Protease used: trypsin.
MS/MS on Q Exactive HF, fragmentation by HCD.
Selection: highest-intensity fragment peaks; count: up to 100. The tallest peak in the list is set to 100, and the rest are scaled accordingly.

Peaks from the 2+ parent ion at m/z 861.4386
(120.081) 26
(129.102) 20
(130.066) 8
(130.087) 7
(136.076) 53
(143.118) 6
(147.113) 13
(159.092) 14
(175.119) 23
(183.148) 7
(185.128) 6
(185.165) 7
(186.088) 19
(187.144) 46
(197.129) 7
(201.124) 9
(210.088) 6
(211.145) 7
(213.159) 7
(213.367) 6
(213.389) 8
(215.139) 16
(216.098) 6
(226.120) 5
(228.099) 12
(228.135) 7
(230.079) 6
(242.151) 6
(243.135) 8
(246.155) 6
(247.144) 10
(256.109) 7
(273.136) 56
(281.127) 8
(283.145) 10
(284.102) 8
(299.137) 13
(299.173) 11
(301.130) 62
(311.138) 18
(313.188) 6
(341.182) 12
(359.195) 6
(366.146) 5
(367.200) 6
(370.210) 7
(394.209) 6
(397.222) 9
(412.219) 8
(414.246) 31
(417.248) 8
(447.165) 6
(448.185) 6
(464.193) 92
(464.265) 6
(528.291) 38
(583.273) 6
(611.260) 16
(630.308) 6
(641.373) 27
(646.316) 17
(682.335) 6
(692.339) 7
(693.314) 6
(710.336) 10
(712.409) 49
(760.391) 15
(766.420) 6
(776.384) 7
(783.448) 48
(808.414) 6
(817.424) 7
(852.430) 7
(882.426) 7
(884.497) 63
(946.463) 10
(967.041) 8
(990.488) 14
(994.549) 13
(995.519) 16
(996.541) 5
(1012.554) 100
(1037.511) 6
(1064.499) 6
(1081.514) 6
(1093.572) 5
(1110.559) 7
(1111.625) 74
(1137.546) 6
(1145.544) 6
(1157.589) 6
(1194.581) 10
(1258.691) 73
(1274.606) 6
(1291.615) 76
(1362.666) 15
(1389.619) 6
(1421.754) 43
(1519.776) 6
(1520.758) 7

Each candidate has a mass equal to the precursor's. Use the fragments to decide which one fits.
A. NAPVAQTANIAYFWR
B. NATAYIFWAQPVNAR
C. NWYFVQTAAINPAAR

C, peptide NWYFVQTAAINPAAR. Match counts for b and y ions: 3 for A, 4 for B and 17 for C.

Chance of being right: 0.99
Annotated peaks: F immonium 120.081 | Y immonium 136.076 | W immonium 159.092 | y1 175.119 | int. AI 185.128 | int. VQ 228.135 | y2 246.155 | int. FV 247.144 | a2 273.136 | int. YF-CO 283.145 | b2-NH3 284.102 | int. AIN 299.173 | b2 301.130 | int. YF 311.138 | int. AAIN 370.210 | y4-NH3 397.222 | y4 414.246 | b3-NH3 447.165 | b3 464.193 | y5 528.291 | b4 611.260 | y6 641.373 | a5 682.335 | b5 710.336 | y7 712.409 | y8-NH3 766.420 | y8 783.448 | p-H2O++ 852.430 | y9 884.497 | y10-H2O 994.549 | y10-NH3 995.519 | y10 1012.554 | b9 1081.514 | y11 1111.625 | y12 1258.691 | b11-NH3 1291.615 | y13 1421.754